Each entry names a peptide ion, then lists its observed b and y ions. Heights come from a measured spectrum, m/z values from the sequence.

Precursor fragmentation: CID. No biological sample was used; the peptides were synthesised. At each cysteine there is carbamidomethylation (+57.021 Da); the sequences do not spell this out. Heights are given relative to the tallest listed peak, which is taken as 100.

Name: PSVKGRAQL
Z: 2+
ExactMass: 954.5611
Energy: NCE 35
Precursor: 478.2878
mzs: [185.09,284.16,313.19,331.20,336.71,386.25,412.26,412.74,429.76,469.28,544.32,672.42,771.48,858.52]
intensities: [9,9,1,1,6,20,9,35,30,100,49,24,15,6]
assignment: ["b2+","b3+","b6++","y3+","y6++","y7++","b4+","b8++","y8++","b5+","y5+","y6+","y7+","y8+"]

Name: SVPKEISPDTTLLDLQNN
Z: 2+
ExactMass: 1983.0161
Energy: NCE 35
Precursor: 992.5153
mzs: [375.16,488.25,603.27,654.38,716.36,741.41,805.44,829.44,869.47,899.47,926.49,930.49,953.49,1031.54,1054.54,1155.59,1243.62,1268.67,1330.65,1381.76,1496.78,1609.87]
intensities: [1,2,2,8,2,6,1,2,3,100,5,2,3,2,2,3,16,6,12,11,5,4]
assignment: ["y3+","y4+","y5+","b6+","y6+","b7+","b15++","y7+","b16++","y16++","b17++","y8+","b9+","y9+","b10+","b11+","y11+","b12+","y12+","b13+","b14+","b15+"]

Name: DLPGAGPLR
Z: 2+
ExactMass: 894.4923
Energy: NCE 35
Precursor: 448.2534
mzs: [229.12,334.20,442.28,570.34,667.39]
intensities: [3,100,4,2,11]
assignment: ["b2+","y7++","y4+","y6+","y7+"]

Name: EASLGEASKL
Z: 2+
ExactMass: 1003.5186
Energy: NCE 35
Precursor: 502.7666
mzs: [201.09,260.20,288.12,347.23,359.21,401.20,402.73,418.27,437.22,438.25,458.22,547.31,587.27,604.33,658.30,717.41,745.34,804.45,873.43,875.48]
intensities: [8,36,13,35,4,12,19,88,54,13,15,17,13,100,3,13,19,25,27,2]
assignment: ["b2+","y2+","b3+","y3+","y7++","b4+","y8++","y4+","b9++","y9++","b5+","y5+","b6+","y6+","b7+","y7+","b8+","y8+","b9+","y9+"]